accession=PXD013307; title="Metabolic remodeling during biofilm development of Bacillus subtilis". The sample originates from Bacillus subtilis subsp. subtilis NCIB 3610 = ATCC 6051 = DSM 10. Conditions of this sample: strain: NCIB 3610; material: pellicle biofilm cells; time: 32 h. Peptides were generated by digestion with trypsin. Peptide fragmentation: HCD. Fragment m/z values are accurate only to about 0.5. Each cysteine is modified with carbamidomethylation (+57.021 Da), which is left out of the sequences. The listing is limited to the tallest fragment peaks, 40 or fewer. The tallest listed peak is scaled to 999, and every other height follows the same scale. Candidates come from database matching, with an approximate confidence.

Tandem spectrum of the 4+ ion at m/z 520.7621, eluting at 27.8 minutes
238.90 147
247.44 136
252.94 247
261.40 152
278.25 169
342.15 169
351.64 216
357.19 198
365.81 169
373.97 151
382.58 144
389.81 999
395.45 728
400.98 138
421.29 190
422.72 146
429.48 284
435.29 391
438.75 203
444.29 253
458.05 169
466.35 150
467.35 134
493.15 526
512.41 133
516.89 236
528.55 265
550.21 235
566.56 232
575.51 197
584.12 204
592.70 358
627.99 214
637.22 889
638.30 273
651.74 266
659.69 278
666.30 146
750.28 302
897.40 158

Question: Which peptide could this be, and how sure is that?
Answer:
* KAPSHLEPAHDFISGSQMK (high)

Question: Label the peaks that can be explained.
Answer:
- 261.40: b(5)++
- 278.25: y(2)+
- 395.45: b(11)+++
- 466.35: b(9)++
- 493.15: y(4)+
- 550.21: y(5)+
- 575.51: y(10)++
- 592.70: b(11)++
- 637.22: y(6)+
- 638.30: y(6)+ isotope
- 659.69: y(12)++
- 666.30: b(12)++
- 750.28: y(7)+
- 897.40: y(8)+

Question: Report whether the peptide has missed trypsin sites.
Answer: n = 1; after K1.

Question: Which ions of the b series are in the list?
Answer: b5, b9, b11 and b12.

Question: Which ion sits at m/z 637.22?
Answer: m/z 637.22 = y(6)+; the last 6 residues (SGSQMK), charge 1+.